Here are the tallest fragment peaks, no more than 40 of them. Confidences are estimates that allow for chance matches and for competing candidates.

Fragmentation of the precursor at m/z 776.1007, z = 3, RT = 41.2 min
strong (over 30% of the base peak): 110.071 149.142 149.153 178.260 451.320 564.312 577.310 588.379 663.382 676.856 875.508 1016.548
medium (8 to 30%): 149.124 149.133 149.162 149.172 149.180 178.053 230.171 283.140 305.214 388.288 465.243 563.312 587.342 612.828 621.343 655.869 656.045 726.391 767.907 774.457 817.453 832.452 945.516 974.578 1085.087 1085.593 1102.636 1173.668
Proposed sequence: (tmtpro)-C(cam)VVPGQAHAQVTWHK(tmtpro) - secure, 99%
Elemental formula: C92[13C]14H166N26[15N]4O26S; Calculated mass: 2325.2661 Da; Error: +6.1 ppm; Intensity explained: 64%; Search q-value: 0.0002; From protein: Basement membrane-specific heparan sulfate proteoglycan core protein (Hspg2, Q05793); Neutral mass: 2325.280 Da; Order not fixed by the main ion series: P4-G5
Interpreted peaks: 110.07 immonium H; 283.14 internal PGQ; 305.21 whole tag; 451.32 y1; 465.24 b1; 564.31 b2; 577.31 b8 2+; 587.34 y7 2+; 588.38 y2; 612.83 b9 2+; 655.87 y8 2+; 663.38 b3; 676.86 b10 2+; 726.39 b11 2+; 767.91 b12-H2O 2+; 774.46 y3; 817.45 b5; 832.45 y12 2+; 875.51 y4; 945.52 b6; 974.58 y5; 1016.55 b7; 1102.64 y6; 1173.67 y7

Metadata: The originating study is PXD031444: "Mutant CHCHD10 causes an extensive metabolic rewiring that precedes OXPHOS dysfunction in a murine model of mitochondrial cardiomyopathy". In terms of species, the sample is from Mus musculus. Sample conditions: material: heart. Protease for the digest: trypsin. The instrument in this experiment was Orbitrap Fusion Lumos; ions were fragmented by HCD.